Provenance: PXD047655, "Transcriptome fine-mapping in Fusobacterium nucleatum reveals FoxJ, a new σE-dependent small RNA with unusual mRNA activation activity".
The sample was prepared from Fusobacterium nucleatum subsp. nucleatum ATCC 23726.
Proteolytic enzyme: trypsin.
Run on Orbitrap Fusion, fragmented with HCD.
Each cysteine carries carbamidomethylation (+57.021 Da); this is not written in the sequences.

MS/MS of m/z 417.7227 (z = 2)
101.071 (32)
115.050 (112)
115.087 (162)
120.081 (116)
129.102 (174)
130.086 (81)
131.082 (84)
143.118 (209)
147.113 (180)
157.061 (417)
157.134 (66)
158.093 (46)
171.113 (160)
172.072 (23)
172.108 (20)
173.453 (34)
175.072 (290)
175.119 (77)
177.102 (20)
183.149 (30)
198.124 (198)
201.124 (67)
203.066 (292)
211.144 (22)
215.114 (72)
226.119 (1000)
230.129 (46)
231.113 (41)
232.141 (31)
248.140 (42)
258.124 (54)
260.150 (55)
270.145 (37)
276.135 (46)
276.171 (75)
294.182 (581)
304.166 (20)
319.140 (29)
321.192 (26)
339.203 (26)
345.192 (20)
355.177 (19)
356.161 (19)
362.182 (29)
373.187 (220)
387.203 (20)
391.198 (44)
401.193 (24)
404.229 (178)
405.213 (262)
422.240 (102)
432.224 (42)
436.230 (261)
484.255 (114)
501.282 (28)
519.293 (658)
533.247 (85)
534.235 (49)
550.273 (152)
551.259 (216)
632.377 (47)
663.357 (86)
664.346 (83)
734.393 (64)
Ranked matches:
#1 SDIPQFK	very high, 99%
PTMs: none
Calculated monoisotopic mass: 833.4283 Da
Cleavages seen: 5 of 6
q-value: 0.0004
Protein match: Large ribosomal subunit protein bL19 (rplS, Q8RG80)
Residues the ladder does not order: S1-D2
Fragment matches: 101.071 is imm Q, 120.081 is imm F, 129.102 is y1-H2O, 130.086 is y1-NH3, 147.113 is y1, 175.072 is a2, 203.066 is b2, 260.150 is y4^2+, 276.171 is y2-H2O, 294.182 is y2, 339.203 is IPQ internal, 373.187 is PQF internal, 404.229 is y3-H2O, 405.213 is y3-NH3, 422.240 is y3, 501.282 is y4-H2O, 519.293 is y4, 632.377 is y5